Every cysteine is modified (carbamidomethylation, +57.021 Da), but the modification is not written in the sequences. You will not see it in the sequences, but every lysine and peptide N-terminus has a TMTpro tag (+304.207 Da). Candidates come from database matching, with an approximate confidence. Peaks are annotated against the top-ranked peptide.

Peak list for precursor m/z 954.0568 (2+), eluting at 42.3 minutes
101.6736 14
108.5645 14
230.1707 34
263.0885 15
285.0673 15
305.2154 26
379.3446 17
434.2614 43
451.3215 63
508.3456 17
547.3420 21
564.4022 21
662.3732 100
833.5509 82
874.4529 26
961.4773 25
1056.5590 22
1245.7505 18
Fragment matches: 451.3215 y1+ +K, 564.4022 y2+ +I, 833.5509 y5+ +PTA, 1245.7505 y9+, 434.2614 b1+ +E, 547.3420 b2+ +I, 662.3732 b3+ +D, 874.4529 b5+ +PD, 961.4773 b6+ +S, 1056.5590 b7-H2O+, 305.2154 whole tag
Candidates, best first:
1. EIDPDSIPTAIK, 99%
Modified residues: only the fixed ones
Monoisotopic mass: 1906.0908 Da
Precursor mass error: +4.3 ppm
Explained intensity: 78%
Bond coverage: 8 of 11
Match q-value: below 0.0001
Protein's organism: Mus musculus
Neutral mass: 1906.099 Da

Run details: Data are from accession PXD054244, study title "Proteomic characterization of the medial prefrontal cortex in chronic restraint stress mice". The sample was prepared from Mus musculus. Digestion protease: trypsin. The data come from Orbitrap Fusion Lumos.